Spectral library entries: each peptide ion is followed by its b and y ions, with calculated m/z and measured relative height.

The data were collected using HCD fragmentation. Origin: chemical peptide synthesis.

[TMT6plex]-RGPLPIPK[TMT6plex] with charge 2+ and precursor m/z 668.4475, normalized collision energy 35
327.218 2 b4(2+)
375.745 4 b5(2+)
376.276 9 y1
386.271 24 b1
432.287 2 b6(2+)
443.293 5 b2
473.328 100 y2
540.346 1 b3
586.413 2 y3
653.430 7 b4
683.465 20 y4
750.482 3 b5
863.566 12 b6
893.602 3 y6
950.624 10 y7
960.619 2 b7

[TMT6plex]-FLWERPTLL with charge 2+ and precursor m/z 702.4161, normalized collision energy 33
132.102 4 y1
245.186 16 y2
377.239 63 b1
443.286 24 y4
481.276 100 b5(2+)
490.323 43 b2
580.327 18 b7(2+)
599.388 28 y5
636.869 45 b8(2+)
676.402 29 b3
728.430 17 y6
805.445 32 b4
914.509 33 y7
961.546 11 b5
1027.594 40 y8

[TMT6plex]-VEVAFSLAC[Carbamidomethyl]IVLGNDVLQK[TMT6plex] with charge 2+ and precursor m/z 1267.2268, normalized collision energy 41
329.239 40 b1
376.276 36 y1
458.281 100 b2
504.334 22 y2
557.350 61 b3
617.418 18 y3
628.387 63 b4
716.487 14 y4
775.455 33 b5
831.514 3 y5
862.487 40 b6
945.557 3 y6
975.571 14 b7
1002.578 7 y7
1046.608 20 b8
1115.662 12 y8
1206.639 9 b9
1214.731 3 y9
1319.723 3 b10
1418.792 2 b11

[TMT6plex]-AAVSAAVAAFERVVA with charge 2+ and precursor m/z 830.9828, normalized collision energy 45
189.123 6 y2
301.207 100 b1
372.244 94 b2
444.293 28 y4
471.313 35 b3
558.345 33 b4
629.382 50 b5
700.419 94 b6
720.404 6 y6
791.441 10 y7
799.488 29 b7
862.478 7 y8
870.525 24 b8
941.562 11 b9
961.547 5 y9
1032.584 5 y10
1103.621 7 y11
1190.653 15 y12
1289.721 8 y13
1360.758 8 y14